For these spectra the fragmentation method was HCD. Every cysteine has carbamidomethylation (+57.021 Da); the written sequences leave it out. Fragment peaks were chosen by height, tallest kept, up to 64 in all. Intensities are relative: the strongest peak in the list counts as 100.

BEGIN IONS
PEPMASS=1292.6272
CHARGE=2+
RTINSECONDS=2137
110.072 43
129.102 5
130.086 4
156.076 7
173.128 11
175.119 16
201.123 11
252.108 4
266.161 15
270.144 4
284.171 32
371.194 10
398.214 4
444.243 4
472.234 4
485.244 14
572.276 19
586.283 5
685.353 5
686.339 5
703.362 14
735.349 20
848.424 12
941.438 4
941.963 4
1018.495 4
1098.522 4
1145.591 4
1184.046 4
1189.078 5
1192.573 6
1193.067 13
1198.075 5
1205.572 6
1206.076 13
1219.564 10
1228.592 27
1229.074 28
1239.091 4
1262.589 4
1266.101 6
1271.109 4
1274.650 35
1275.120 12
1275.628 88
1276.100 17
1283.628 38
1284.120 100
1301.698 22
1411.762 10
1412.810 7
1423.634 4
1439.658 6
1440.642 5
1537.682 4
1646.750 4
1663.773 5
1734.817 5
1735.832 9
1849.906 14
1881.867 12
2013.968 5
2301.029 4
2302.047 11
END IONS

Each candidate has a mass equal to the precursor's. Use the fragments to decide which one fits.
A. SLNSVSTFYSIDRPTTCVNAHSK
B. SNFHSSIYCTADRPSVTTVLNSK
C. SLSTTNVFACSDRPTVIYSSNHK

Option C: SLSTTNVFACSDRPTVIYSSNHK. Count of matched b and y ions: 3 for A, 1 for B and 19 for C.

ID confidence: 99%
What each peak is: imm(H) = 110.072, y(1)-H2O = 129.102, y(1)-NH3 = 130.086, a(2) = 173.128, b(2) = 201.123, internal NH = 252.108, y(2)-H2O = 266.161, b(3)-H2O = 270.144, y(2) = 284.171, b(4)-H2O = 371.194, y(3) = 398.214, b(5)-H2O = 472.234, y(4) = 485.244, y(5) = 572.276, b(6)-H2O = 586.283, b(7)-H2O = 685.353, b(7)-NH3 = 686.339, b(7) = 703.362, y(6) = 735.349, y(7) = 848.424, y(16)++ = 941.438, y(19)++ = 1098.522, y(10) = 1145.591, y(21)-NH3++ = 1184.046, y(21)++ = 1192.573, y(21)++ M+1 = 1193.067, b(22)++ = 1219.564, precursor-H2O++ = 1283.628, precursor-NH3++ = 1284.120, y(11) = 1301.698, b(13) = 1439.658, y(14)-NH3 = 1646.750, y(14) = 1663.773, y(15) = 1734.817, y(15) M+1 = 1735.832, b(17) = 1849.906, y(16) = 1881.867